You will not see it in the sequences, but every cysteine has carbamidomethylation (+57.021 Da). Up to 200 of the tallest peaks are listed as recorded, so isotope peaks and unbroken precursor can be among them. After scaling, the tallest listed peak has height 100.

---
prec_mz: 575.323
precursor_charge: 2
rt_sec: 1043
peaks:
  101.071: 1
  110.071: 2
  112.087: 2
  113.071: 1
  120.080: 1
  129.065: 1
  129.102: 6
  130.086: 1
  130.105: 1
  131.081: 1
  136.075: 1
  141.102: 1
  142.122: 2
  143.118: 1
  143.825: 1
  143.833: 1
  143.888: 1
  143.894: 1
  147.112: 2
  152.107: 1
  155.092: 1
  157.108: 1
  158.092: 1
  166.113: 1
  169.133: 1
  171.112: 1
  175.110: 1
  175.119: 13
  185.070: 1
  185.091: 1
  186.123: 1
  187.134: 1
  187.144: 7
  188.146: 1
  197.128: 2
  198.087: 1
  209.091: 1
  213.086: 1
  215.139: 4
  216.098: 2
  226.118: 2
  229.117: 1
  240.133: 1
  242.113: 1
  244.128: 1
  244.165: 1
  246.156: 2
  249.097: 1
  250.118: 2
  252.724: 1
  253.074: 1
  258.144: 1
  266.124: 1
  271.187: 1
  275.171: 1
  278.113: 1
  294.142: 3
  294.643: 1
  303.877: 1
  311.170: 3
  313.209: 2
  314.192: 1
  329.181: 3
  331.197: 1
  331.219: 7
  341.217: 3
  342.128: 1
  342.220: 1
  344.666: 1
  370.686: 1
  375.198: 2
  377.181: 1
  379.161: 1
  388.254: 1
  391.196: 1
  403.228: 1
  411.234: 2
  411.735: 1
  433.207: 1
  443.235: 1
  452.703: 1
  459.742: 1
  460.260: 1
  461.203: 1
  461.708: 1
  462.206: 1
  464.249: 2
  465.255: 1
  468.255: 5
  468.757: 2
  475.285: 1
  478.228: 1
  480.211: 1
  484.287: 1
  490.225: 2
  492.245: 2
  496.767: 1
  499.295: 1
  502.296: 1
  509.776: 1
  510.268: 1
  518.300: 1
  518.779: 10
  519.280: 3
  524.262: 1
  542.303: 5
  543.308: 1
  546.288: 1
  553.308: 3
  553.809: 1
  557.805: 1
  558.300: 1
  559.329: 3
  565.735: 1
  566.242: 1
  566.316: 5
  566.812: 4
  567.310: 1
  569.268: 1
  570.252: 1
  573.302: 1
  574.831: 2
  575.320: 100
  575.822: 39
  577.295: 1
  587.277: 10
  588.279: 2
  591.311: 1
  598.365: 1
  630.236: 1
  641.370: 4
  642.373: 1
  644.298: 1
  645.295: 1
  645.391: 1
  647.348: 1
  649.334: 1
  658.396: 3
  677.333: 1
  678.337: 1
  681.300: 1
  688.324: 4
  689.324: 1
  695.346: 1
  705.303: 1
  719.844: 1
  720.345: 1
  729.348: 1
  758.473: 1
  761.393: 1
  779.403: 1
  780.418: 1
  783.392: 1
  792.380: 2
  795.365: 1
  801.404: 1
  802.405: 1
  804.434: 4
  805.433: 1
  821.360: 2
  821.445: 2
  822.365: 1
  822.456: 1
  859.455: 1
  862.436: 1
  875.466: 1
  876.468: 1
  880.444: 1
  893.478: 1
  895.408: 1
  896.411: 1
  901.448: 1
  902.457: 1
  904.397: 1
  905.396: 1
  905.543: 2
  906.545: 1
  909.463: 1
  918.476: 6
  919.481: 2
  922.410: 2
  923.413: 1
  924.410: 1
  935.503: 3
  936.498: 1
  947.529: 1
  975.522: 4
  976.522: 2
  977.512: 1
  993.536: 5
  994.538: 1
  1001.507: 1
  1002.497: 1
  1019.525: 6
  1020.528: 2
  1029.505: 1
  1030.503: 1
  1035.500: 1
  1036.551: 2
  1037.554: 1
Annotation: 175.12 (y1 +R), 331.22 (y2 +R), 460.26 (y3 +E), 559.33 (y4 +V), 658.40 (y5 +V), 411.23 (y6^2 +Y), 935.50 (y7 +N), 468.26 (y7^2), 1036.55 (y8 +T), 518.78 (y8^2), 215.14 (b2 +IT), 329.18 (b3 +N), 492.25 (b4 +Y), 591.31 (b5 +V), 975.52 (b8 +VER), 157.11 (y1-H2O), 158.09 (y1-NH3), 313.21 (y2-H2O), 314.19 (y2-NH3), 443.24 (y3-NH3), 542.30 (y4-NH3), 641.37 (y5-NH3), 804.43 (y6-NH3), 918.48 (y7-NH3), 459.74 (y7-NH3^2), 1019.53 (y8-NH3), 509.78 (y8-H2O^2), 510.27 (y8-NH3^2), 197.13 (b2-H2O), 311.17 (b3-H2O), 573.30 (b5-H2O), 187.14 (a2), 464.25 (a4), 947.53 (a8), 566.32 (precursor-H2O^2), 575.32 (precursor^2), 198.09 (internal-TN-H2O), 216.10 (internal-TN), 229.12 (internal-VE), 250.12 (internal-NY-CO), 278.11 (internal-NY), 377.18 (internal-NYV), 379.16 (internal-TNY), 478.23 (internal-TNYV), 484.29 (internal-VVER), 112.09 (immonium R-NH3), 136.08 (immonium Y), 188.15 (a2 13C), 411.74 (y6^2 13C), 465.26 (a4 13C), 468.76 (y7^2 13C), 519.28 (y8^2 13C), 543.31 (y4-NH3 13C), 566.81 (precursor-H2O^2 13C), 567.31 (precursor-H2O^2 13C2), 575.82 (precursor^2 13C), 642.37 (y5-NH3 13C), 805.43 (y6-NH3 13C), 919.48 (y7-NH3 13C), 936.50 (y7 13C), 976.52 (b8 13C), 1020.53 (y8-NH3 13C), 1037.55 (y8 13C)
Suggested sequence: ITNYVVERR, 0.99
Intensity explained: 69%; Cleavages seen: 8 of 8; From protein: Titin (TTN, Q8WZ42); Neutral mass: 1148.631 Da; Stretches of unproven order: none

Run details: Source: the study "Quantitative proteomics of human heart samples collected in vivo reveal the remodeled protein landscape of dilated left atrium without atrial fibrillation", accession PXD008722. Sample species: Homo sapiens. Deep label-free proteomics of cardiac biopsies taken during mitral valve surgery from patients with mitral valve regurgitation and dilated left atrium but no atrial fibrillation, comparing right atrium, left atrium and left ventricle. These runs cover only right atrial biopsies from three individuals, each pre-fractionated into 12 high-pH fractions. Recorded for this sample: material: right atrium biopsy; clinical group: mitral valve regurgitation; fraction: 3. Enzymatic digestion was performed using trypsin. Fragment spectra were generated by HCD and measured on Q Exactive.